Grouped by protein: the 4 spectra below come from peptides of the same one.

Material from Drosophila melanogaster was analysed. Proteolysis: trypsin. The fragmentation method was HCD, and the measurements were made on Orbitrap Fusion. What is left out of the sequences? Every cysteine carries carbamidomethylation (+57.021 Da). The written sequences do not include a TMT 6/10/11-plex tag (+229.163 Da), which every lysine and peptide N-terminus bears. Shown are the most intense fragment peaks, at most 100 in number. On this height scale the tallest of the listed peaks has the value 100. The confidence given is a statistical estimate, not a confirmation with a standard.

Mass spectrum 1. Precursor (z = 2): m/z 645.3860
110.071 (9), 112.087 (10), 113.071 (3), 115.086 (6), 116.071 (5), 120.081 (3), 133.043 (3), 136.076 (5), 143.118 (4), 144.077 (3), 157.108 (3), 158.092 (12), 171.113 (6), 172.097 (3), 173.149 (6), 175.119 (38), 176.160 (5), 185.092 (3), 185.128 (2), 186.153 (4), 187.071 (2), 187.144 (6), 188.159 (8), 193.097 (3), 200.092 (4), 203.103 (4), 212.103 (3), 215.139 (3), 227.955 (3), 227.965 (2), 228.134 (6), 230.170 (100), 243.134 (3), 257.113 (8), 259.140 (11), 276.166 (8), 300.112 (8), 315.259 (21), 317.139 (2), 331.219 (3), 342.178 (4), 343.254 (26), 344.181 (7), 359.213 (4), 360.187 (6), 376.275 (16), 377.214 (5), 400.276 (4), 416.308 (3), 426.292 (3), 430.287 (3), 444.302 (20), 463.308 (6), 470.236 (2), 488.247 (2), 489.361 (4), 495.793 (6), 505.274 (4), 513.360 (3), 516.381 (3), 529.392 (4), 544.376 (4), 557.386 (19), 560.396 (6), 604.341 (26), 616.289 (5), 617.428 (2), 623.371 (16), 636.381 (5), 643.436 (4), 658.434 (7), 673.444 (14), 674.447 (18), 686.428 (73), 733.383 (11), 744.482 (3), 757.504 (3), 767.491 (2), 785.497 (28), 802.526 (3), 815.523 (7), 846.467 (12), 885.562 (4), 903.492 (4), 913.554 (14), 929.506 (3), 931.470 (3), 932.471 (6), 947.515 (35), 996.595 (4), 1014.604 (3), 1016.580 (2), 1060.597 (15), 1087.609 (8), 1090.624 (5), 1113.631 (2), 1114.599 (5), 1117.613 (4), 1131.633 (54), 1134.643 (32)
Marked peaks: 175.12 is y1 +R, 276.17 is y2 +T, 377.21 is y3 +T, 505.27 is y4 +Q, 604.34 is y5 +V, 733.38 is y6 +E, 846.47 is y7 +I, 947.52 is y8 +T, 343.25 is b1 +L, 444.30 is b2 +T, 557.39 is b3 +I, 686.43 is b4 +E, 785.50 is b5 +V, 913.55 is b6 +Q, 1014.60 is b7 +T, 157.11 is y1-H2O, 158.09 is y1-NH3, 259.14 is y2-NH3, 360.19 is y3-NH3, 488.25 is y4-NH3, 929.51 is y8-H2O, 426.29 is b2-H2O, 767.49 is b5-H2O, 996.60 is b7-H2O, 315.26 is a1, 416.31 is a2, 529.39 is a3, 658.43 is a4, 757.50 is a5, 885.56 is a6, 636.38 is precursor-H2O++, 185.09 is int(TT-H2O), 187.14 is int(TI-CO), 203.10 is int(TT), 215.14 is int(TI), 228.13 is int(VQ), 243.13 is int(IE), 344.18 is int(TIE), 112.09 is imm R-NH3, 230.17 is whole tag
Rank 1: LTIEVQTTR
P(correct): 99%

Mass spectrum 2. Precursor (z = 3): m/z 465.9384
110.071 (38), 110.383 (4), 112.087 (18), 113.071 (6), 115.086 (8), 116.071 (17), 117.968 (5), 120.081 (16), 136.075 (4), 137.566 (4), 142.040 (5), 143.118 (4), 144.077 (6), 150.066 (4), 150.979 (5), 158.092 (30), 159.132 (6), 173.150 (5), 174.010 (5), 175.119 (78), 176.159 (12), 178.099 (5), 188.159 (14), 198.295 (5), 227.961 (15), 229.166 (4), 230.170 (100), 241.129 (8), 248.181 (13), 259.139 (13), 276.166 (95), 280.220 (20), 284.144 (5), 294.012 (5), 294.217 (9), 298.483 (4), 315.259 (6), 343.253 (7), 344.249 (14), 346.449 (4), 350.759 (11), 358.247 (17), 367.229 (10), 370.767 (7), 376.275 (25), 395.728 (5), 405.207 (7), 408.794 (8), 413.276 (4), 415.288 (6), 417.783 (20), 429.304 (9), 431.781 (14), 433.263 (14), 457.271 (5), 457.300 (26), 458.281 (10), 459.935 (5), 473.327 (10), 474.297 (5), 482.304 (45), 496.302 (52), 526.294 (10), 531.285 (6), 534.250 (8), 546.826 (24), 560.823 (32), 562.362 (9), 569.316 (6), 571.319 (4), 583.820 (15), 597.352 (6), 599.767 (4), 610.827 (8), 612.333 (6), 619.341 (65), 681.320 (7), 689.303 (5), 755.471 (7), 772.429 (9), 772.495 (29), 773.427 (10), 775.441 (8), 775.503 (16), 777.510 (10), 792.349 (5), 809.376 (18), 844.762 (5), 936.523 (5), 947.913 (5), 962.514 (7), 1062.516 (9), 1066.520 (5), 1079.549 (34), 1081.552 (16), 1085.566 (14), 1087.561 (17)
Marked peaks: 175.12 is y1 +R, 276.17 is y2 +T, 405.21 is y3 +E, 534.25 is y4 +E, 681.32 is y5 +F, 809.38 is y6 +Q, 294.22 is b1++ +K, 358.25 is b2++ +Q, 431.78 is b3++ +F, 496.30 is b4++ +E, 560.82 is b5++ +E, 158.09 is y1-NH3, 259.14 is y2-NH3, 792.35 is y6-NH3, 459.94 is precursor-H2O+++, 112.09 is imm R-NH3, 120.08 is imm F, 230.17 is whole tag
Rank 1: KQFEETR
P(correct): 99%

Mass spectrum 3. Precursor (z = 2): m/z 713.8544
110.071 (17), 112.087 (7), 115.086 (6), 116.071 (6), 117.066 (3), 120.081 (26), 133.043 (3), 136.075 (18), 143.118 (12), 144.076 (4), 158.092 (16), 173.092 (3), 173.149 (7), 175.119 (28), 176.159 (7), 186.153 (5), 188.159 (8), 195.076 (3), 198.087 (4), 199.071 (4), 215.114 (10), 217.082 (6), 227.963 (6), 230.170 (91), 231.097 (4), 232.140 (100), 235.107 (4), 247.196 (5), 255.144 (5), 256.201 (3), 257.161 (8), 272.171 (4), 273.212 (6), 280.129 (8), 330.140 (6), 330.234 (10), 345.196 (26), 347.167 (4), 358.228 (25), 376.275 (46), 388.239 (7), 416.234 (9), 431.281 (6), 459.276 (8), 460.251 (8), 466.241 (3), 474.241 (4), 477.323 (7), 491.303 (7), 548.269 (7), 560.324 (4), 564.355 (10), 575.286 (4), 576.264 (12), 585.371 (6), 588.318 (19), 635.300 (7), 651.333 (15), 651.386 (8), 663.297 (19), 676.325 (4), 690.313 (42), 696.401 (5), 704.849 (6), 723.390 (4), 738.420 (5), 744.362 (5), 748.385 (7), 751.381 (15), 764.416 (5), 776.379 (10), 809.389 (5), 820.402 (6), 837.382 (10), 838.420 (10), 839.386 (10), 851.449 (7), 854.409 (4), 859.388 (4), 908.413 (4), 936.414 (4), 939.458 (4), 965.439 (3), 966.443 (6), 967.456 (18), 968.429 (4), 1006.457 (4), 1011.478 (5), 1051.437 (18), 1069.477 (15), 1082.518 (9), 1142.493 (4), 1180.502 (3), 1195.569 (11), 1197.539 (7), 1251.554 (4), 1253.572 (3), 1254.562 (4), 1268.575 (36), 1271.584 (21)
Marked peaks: 175.12 is y1 +R, 232.14 is y2 +G, 347.17 is y3 +D, 460.25 is y4 +I, 676.33 is y6 +SE, 839.39 is y7 +Y, 968.43 is y8 +E, 1069.48 is y9 +T, 358.23 is b1 +Q, 459.28 is b2 +T, 588.32 is b3 +E, 751.38 is b4 +Y, 838.42 is b5 +S, 967.46 is b6 +E, 1195.57 is b8 +ID, 158.09 is y1-NH3, 215.11 is y2-NH3, 330.14 is y3-NH3, 820.40 is b5-H2O, 330.23 is a1, 431.28 is a2, 560.32 is a3, 723.39 is a4, 939.46 is a6, 704.85 is precursor-H2O++, 112.09 is imm R-NH3, 136.08 is imm Y, 230.17 is whole tag
Rank 1: QTEYSEIDGR
P(correct): 99%

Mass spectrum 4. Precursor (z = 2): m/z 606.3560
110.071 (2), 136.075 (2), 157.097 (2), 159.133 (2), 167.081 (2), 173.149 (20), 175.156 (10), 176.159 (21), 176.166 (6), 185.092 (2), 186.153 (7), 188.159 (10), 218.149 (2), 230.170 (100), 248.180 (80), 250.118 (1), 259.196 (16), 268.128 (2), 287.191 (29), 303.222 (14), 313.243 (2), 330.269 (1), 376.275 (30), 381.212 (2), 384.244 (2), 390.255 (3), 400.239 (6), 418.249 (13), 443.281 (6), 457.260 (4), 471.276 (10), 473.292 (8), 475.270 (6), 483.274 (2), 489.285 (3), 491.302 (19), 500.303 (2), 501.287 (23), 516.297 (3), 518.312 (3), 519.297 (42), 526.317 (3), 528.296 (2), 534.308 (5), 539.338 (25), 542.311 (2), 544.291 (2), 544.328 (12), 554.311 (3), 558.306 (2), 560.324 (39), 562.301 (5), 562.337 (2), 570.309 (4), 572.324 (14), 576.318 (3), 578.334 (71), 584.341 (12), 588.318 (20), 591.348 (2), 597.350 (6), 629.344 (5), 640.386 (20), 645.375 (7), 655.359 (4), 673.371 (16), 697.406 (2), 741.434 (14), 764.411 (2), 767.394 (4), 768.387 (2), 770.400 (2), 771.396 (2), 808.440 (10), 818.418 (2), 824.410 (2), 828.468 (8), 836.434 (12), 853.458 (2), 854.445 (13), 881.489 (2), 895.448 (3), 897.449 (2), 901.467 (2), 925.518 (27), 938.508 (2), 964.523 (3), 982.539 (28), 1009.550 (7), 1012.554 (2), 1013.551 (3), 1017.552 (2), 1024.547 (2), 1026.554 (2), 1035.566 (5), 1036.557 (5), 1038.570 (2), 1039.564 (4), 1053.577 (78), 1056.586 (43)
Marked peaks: 376.28 is y1 +K, 539.34 is y2 +Y, 640.39 is y3 +T, 741.43 is y4 +T, 828.47 is y5 +S, 925.52 is y6 +P, 287.19 is b1 +G, 384.24 is b2 +P, 471.28 is b3 +S, 572.32 is b4 +T, 673.37 is b5 +T, 836.43 is b6 +Y, 554.31 is b4-H2O, 655.36 is b5-H2O, 818.42 is b6-H2O, 259.20 is a1, 443.28 is a3, 544.33 is a4, 645.38 is a5, 808.44 is a6, 597.35 is precursor-H2O++, 136.08 is imm Y, 230.17 is whole tag
Rank 1: GPSTTYK
P(correct): 99%

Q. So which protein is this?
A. Lamin Dm0 (Lam, P08928).

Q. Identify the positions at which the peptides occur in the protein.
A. LTIEVQTTR (82-90), KQFEETR (197-203), QTEYSEIDGR (246-255), GPSTTYK (510-516).

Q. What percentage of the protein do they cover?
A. Coverage 5% (33/622 residues).